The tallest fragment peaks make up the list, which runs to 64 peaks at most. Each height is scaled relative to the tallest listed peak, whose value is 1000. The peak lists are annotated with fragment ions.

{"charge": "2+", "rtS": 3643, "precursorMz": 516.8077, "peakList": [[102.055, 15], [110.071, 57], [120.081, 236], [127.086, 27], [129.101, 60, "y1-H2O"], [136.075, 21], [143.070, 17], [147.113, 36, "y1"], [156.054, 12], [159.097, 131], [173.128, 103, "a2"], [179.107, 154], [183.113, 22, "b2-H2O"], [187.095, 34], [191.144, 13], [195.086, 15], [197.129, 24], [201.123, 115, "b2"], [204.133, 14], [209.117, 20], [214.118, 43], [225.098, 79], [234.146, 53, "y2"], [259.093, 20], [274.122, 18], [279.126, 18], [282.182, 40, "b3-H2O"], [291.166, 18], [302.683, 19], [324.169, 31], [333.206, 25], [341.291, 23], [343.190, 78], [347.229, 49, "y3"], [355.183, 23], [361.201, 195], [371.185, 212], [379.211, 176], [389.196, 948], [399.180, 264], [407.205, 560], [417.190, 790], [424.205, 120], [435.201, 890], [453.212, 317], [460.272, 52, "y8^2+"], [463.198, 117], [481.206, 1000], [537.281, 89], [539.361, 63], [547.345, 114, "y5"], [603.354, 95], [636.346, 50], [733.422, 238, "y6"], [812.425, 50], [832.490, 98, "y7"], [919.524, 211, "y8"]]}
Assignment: ISVWSLLSK - 90%
Calculated mass: 1031.6015 Da; Share of listed intensity explained: 14%; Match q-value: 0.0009; Residues whose order the peaks leave open: S5-L6

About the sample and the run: Digestion protease: trypsin.